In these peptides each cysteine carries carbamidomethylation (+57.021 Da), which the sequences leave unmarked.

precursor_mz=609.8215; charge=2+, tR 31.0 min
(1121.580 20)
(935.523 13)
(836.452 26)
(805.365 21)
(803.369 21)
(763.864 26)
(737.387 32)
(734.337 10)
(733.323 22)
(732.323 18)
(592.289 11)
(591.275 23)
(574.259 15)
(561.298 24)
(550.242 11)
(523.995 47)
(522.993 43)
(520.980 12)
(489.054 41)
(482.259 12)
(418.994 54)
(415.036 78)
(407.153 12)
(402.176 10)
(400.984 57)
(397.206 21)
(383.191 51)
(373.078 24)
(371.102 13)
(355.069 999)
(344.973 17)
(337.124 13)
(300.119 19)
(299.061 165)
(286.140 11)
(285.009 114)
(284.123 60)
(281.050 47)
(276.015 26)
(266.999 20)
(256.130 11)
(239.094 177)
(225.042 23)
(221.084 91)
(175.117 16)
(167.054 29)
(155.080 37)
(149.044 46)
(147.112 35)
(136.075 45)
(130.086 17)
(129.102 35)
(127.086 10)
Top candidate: PGEVVKPDSYK
Conf.: 0.99
Elemental formula: C55H87N13O18
Calculated monoisotopic mass: 1217.6292 Da
Mass error: -0.6 ppm
Neutral mass: 1217.628 Da
Stretches of unproven order: K6-D8, S9-Y10
Labelled peaks: 127.086: a2, 129.102: y1-18, 130.086: y1-17, 136.075: imm(Y), 147.112: y1, 155.080: b2, 256.130: a3, 284.123: b3, 383.191: b4, 397.206: y3, 482.259: b5, 561.298: y10(2+), 591.275: y5-18, 737.387: y6, 836.452: y7, 935.523: y8, 1121.580: y10

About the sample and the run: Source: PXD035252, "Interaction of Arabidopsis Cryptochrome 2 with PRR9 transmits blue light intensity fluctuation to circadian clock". The sample derives from Arabidopsis thaliana. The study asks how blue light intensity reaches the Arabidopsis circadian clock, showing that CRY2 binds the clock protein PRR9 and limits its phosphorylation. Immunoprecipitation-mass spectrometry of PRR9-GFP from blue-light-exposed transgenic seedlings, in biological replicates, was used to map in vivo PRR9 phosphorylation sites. Experimental condition: genotype: PRR9:PRR9-GFP transgenic; material: seedlings; treatment: blue light 40 µmol m-2 s-1; time: 5 h blue light from ZT0 (ZT5); medium: MS medium with 3% sucrose; extract: GFP-Trap immunoprecipitation of PRR9-GFP, on-bead trypsin digest. Proteolytic enzyme: trypsin. Instrument = Orbitrap Fusion Lumos; fragmentation = HCD.